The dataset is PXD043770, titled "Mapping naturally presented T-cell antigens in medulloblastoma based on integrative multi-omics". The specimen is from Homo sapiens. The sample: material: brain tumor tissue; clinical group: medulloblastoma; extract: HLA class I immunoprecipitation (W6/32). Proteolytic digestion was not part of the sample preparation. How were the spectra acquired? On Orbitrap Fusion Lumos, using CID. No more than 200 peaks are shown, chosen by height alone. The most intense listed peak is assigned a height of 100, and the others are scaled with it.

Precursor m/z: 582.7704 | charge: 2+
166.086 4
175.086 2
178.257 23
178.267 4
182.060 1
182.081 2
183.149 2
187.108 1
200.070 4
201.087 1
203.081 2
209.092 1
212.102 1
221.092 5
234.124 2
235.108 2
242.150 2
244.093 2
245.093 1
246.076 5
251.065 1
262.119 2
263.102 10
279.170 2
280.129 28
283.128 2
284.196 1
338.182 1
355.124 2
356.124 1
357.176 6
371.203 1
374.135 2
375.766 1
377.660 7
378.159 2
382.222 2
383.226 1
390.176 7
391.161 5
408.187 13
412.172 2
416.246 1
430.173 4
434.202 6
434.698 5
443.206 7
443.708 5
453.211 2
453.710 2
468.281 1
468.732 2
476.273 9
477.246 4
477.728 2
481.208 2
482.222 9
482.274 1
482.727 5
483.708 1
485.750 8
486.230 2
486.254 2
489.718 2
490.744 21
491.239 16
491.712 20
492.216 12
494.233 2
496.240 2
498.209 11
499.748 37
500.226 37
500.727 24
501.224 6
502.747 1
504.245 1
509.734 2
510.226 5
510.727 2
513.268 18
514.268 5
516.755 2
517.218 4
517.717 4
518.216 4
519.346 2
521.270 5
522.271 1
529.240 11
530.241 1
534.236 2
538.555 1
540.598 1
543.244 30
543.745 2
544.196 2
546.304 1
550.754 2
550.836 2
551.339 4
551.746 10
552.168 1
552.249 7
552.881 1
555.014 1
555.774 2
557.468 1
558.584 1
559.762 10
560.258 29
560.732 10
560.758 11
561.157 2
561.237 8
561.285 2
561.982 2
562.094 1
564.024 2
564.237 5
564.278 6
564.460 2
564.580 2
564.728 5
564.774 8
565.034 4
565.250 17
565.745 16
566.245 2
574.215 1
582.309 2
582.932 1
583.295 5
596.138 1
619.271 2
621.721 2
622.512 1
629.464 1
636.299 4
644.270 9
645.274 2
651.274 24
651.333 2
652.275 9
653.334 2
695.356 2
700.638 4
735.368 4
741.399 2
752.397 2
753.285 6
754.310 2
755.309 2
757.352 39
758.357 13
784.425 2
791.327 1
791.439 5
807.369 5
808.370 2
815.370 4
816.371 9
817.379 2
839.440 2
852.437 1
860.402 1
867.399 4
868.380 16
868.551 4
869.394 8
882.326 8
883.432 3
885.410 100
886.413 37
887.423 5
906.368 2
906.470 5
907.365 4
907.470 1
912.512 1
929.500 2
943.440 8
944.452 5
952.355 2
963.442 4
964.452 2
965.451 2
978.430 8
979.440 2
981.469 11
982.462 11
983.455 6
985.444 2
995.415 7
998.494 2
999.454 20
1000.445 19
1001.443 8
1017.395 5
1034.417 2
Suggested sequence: YEHVDIQNF (confidence 99%)
Elemental formula: C53H73N13O17 | Calculated mass: 1163.5247 Da | Precursor mass error: +1.3 ppm | Intensity explained: 39% | Bond coverage: 6 of 8 | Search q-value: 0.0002 | Order not fixed by the main ion series: Y1-H3
Matched peaks: 166.086: y1, 280.129: y2, 408.187: y3, 521.270: y4, 636.299: y5, 735.368: y6, 430.173: b3, 529.240: b4, 644.270: b5, 757.352: b6, 885.410: b7, 443.206: b7++, 999.454: b8, 500.226: b8++, 262.119: y2-H2O, 263.102: y2-NH3, 390.176: y3-H2O, 391.161: y3-NH3, 504.245: y4-NH3, 619.271: y5-NH3, 867.399: b7-H2O, 868.380: b7-NH3, 434.202: b7-H2O++, 434.698: b7-NH3++, 491.712: b8-NH3++, 357.176: int(DIQ), 481.208: int(EHVD), 443.708: b7++ 13C, 492.216: b8-NH3++ 13C, 500.727: b8++ 13C, 501.224: b8++ 13C2, 522.271: y4 13C, 530.241: b4 13C, 645.274: b5 13C, 758.357: b6 13C, 886.413: b7 13C, 887.423: b7 13C2